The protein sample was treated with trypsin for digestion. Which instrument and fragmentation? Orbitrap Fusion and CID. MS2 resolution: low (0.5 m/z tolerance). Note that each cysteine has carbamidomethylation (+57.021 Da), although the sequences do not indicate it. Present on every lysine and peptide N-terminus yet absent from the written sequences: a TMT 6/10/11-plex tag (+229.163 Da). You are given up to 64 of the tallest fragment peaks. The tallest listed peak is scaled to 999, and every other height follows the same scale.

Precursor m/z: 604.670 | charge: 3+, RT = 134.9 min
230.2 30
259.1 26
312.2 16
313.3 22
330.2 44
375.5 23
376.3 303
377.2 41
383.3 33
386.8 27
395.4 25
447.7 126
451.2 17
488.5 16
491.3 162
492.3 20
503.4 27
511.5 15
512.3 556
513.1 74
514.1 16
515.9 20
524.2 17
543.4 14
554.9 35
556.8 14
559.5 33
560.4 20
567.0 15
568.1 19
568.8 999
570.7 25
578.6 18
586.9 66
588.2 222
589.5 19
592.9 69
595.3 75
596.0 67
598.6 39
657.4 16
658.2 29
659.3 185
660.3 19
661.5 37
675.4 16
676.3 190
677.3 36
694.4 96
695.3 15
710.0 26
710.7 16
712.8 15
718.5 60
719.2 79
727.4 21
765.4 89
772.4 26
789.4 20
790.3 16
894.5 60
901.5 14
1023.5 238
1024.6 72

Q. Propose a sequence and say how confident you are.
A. FAFVAEELANDK 99%

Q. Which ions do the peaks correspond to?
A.
b8++	568.8
b7++	512.3
y1	376.3
b7	1023.5
y3-NH3	588.2
y4	676.3
y4-NH3	659.3
y2	491.3
b6++	447.7
b4	694.4
b5	765.4
b3	595.3
b7 13C	1024.6
b6	894.5
y11++	718.5
b10++	661.5
y4 13C	677.3
b7-H2O++	503.4
y5-NH3	772.4
y5++	395.4
y5	789.4
y2 13C	492.3
y4-NH3 13C	660.3
b4 13C	695.3

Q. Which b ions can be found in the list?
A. b3, b4, b5, b6, b7, b8 and b10.

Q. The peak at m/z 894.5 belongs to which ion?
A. m/z 894.5 represents b6, namely the first 6 residues (FAFVAE), charge 1+.